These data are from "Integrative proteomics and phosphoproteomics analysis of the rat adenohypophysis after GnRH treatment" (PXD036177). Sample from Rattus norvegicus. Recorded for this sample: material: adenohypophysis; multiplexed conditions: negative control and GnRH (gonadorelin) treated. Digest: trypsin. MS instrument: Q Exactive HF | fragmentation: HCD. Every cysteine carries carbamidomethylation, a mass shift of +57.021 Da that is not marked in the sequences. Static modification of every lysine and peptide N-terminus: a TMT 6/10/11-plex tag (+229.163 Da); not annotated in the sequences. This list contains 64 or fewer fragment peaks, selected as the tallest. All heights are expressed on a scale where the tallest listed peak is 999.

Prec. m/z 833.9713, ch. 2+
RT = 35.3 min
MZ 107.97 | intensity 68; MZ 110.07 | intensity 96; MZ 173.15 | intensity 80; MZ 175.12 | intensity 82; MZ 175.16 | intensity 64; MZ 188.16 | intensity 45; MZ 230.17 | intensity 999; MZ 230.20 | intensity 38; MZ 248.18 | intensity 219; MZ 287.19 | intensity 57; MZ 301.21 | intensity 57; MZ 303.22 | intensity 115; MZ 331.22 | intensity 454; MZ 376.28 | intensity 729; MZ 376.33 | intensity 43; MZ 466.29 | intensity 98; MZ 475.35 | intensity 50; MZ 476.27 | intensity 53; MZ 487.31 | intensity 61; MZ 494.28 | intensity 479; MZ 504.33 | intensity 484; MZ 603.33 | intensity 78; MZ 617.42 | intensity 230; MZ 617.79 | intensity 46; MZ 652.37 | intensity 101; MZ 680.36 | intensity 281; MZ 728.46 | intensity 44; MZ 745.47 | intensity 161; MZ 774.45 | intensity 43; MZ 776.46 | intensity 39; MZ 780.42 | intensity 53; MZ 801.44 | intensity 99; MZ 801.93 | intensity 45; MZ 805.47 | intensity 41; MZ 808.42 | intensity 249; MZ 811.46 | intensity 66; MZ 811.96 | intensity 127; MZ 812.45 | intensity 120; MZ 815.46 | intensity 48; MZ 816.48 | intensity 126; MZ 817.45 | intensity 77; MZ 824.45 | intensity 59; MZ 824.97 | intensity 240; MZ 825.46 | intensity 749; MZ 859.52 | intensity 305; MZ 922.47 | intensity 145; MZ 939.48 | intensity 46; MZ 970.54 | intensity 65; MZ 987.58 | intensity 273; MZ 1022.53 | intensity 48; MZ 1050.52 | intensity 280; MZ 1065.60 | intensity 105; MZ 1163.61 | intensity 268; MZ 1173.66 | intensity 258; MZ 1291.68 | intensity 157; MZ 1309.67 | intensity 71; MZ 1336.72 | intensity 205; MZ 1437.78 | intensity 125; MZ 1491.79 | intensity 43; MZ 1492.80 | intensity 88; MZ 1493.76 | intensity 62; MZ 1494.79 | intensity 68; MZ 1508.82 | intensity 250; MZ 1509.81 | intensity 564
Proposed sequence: TYWQNQIQK - secure
Mass error: +2.2 ppm; Observed mass: 1665.928 Da
Interpreted peaks:
MZ 107.97 | intensity 68 | ion unknown; MZ 110.07 | intensity 96 | ion unknown; MZ 173.15 | intensity 80 | ion unknown; MZ 175.12 | intensity 82 | ion unknown; MZ 175.16 | intensity 64 | ion unknown; MZ 188.16 | intensity 45 | ion unknown; MZ 230.17 | intensity 999 | ion cleaved tag; MZ 230.20 | intensity 38 | ion unknown; MZ 248.18 | intensity 219 | ion unknown; MZ 287.19 | intensity 57 | ion unknown; MZ 301.21 | intensity 57 | ion unknown; MZ 303.22 | intensity 115 | ion a1; MZ 331.22 | intensity 454 | ion b1; MZ 376.28 | intensity 729 | ion y1; MZ 376.33 | intensity 43 | ion unknown; MZ 466.29 | intensity 98 | ion a2; MZ 475.35 | intensity 50 | ion unknown; MZ 476.27 | intensity 53 | ion b2-H2O; MZ 487.31 | intensity 61 | ion y2-NH3; MZ 494.28 | intensity 479 | ion b2; MZ 504.33 | intensity 484 | ion y2; MZ 603.33 | intensity 78 | ion unknown; MZ 617.42 | intensity 230 | ion y3; MZ 617.79 | intensity 46 | ion unknown; MZ 652.37 | intensity 101 | ion a3; MZ 680.36 | intensity 281 | ion b3; MZ 728.46 | intensity 44 | ion y4-NH3; MZ 745.47 | intensity 161 | ion y4; MZ 774.45 | intensity 43 | ion unknown; MZ 776.46 | intensity 39 | ion unknown; MZ 780.42 | intensity 53 | ion a4; MZ 801.44 | intensity 99 | ion unknown; MZ 801.93 | intensity 45 | ion unknown; MZ 805.47 | intensity 41 | ion unknown; MZ 808.42 | intensity 249 | ion b4; MZ 811.46 | intensity 66 | ion unknown; MZ 811.96 | intensity 127 | ion unknown; MZ 812.45 | intensity 120 | ion unknown; MZ 815.46 | intensity 48 | ion unknown; MZ 816.48 | intensity 126 | ion unknown; MZ 817.45 | intensity 77 | ion unknown; MZ 824.45 | intensity 59 | ion unknown; MZ 824.97 | intensity 240 | ion precursor-H2O^2; MZ 825.46 | intensity 749 | ion precursor-NH3^2; MZ 859.52 | intensity 305 | ion y5; MZ 922.47 | intensity 145 | ion b5; MZ 939.48 | intensity 46 | ion unknown; MZ 970.54 | intensity 65 | ion unknown; MZ 987.58 | intensity 273 | ion y6; MZ 1022.53 | intensity 48 | ion a6; MZ 1050.52 | intensity 280 | ion b6; MZ 1065.60 | intensity 105 | ion unknown; MZ 1163.61 | intensity 268 | ion b7; MZ 1173.66 | intensity 258 | ion y7; MZ 1291.68 | intensity 157 | ion b8; MZ 1309.67 | intensity 71 | ion unknown; MZ 1336.72 | intensity 205 | ion y8; MZ 1437.78 | intensity 125 | ion unknown; MZ 1491.79 | intensity 43 | ion unknown; MZ 1492.80 | intensity 88 | ion unknown; MZ 1493.76 | intensity 62 | ion unknown; MZ 1494.79 | intensity 68 | ion unknown; MZ 1508.82 | intensity 250 | ion unknown; MZ 1509.81 | intensity 564 | ion unknown